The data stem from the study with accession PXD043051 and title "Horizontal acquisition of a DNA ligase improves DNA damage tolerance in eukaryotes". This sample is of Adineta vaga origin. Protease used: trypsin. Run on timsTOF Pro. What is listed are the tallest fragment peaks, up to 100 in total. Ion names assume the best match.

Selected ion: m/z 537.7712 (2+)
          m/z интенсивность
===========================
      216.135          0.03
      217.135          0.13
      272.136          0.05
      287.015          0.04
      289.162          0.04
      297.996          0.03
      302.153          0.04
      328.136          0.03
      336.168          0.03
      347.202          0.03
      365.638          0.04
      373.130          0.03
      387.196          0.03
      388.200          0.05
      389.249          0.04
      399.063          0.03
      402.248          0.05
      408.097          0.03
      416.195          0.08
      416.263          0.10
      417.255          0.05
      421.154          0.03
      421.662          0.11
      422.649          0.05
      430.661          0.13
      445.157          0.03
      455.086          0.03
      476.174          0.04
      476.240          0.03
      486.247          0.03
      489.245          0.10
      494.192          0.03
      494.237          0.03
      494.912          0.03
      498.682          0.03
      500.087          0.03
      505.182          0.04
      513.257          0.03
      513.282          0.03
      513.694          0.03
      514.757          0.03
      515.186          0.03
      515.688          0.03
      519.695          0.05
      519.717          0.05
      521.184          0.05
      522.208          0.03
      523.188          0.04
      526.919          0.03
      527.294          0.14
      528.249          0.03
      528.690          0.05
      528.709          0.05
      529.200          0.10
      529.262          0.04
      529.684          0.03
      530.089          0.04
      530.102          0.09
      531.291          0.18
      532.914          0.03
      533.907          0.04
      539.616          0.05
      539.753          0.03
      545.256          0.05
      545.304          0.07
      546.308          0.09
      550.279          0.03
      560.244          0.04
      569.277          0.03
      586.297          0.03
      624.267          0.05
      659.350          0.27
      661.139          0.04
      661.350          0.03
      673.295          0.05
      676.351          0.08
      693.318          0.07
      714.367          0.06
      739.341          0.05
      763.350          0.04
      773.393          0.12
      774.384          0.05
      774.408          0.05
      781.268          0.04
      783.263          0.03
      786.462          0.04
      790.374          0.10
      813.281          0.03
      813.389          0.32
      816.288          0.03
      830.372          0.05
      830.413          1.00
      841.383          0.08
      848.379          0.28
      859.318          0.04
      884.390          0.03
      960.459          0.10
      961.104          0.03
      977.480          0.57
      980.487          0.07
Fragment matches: 289.162 -> y2+ +NR; 402.248 -> y3+ +I; 531.291 -> y4+ +E; 659.350 -> y5+ +Q; 773.393 -> y6+ +N; 387.196 -> y6++; 830.413 -> y7+ +G; 977.480 -> y8+ +F; 489.245 -> y8++; 302.153 -> b3+ +PFG; 416.195 -> b4+ +N; 673.295 -> b6+ +QE; 272.136 -> y2-NH3+; 513.282 -> y4-H2O+; 813.389 -> y7-NH3+; 960.459 -> y8-NH3+; 217.135 -> a2+; 388.200 -> a4+; 529.262 -> p-NH3++
Peptide: PFGNQEINR (prob. 0.99)
PTMs: none | Formula: C46H71N15O15 | Error: +2.3 ppm | Bond coverage: 7 of 8 | Precursor neutral mass: 1073.528 Da | Order not shown by the fragments: N8-R9